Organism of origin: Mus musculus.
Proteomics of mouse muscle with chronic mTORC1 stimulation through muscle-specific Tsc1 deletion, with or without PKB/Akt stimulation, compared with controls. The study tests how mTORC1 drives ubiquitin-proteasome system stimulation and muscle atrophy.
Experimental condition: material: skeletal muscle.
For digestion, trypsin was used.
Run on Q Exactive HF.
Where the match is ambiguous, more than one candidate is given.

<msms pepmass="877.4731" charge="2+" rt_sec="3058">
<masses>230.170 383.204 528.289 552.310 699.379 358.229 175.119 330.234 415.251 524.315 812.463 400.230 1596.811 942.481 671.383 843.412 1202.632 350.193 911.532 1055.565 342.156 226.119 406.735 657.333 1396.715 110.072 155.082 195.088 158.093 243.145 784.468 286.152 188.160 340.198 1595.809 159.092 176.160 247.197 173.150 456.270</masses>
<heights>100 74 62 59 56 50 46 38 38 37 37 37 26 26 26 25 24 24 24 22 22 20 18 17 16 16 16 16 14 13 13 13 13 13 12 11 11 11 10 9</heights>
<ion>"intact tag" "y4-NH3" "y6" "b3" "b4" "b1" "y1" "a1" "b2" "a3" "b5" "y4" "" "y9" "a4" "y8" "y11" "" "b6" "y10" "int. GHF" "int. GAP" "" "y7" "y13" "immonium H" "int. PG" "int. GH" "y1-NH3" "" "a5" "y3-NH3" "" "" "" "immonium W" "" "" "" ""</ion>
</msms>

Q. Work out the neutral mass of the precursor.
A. Using (m/z − 1.00728) × 2, the mass is 1752.932 Da.

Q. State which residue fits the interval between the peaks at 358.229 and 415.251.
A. They sit 57.022 apart, and that matches glycine (G) (residue mass 57.021).

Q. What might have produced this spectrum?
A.
- (+229.16)-QGHFIVWEGAPGAR 99%